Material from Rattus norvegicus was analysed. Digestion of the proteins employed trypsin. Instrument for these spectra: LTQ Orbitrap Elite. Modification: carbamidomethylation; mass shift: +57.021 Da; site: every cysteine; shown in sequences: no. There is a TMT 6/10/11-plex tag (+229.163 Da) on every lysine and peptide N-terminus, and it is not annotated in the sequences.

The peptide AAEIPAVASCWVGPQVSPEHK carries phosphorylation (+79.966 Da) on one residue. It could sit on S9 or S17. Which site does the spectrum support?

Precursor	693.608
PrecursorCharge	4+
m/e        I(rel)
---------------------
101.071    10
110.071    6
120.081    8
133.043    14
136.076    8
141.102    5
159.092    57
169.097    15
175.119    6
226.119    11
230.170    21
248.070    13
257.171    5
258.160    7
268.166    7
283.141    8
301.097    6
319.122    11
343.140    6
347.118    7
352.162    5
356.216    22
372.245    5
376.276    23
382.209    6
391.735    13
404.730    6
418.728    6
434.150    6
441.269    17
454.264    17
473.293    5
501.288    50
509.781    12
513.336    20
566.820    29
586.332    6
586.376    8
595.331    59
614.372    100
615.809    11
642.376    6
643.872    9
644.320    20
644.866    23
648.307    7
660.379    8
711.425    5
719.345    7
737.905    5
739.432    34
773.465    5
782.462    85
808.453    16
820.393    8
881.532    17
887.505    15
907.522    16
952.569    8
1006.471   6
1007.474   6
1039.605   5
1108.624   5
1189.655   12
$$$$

The ions y8 2+ at 615.809, y9 2+ at 644.320 and b9 at 1039.605 fit S17 and not S9. The peptide is AAEIPAVASCWVGPQVS[+79.9663]PEHK, with the modification on S17.

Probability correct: 0.99
Peak assignments:
614.372 → b4
782.462 → b6
595.331 → y9-H3PO4 2+
159.092 → W immonium
501.288 → b3
739.432 → y4
566.820 → y8-H3PO4 2+
644.866 → y10-H3PO4 2+
376.276 → y1
230.170 → intact tag
644.320 → y9 2+
513.336 → y2
454.264 → y6-H3PO4 2+
881.532 → b7
907.522 → y6-H3PO4
808.453 → y5-H3PO4
169.097 → internal-PA
133.043 → C(cam) immonium
248.070 → internal-SC
1189.655 → y9-H3PO4
615.809 → y8 2+
319.122 → internal-CW-CO
226.119 → internal-PQ
101.071 → Q immonium
283.141 → internal-GPQ
952.569 → b8
586.376 → a4
347.118 → internal-CW
268.166 → internal-PAV
382.209 → internal-VGPQ
110.071 → H immonium
642.376 → y3
434.150 → internal-SCW
404.730 → y5-H3PO4 2+
473.293 → a3
372.245 → b2
141.102 → internal-PA-CO
737.905 → y11-H3PO4 2+
257.171 → y2 2+
711.425 → b5
1039.605 → b9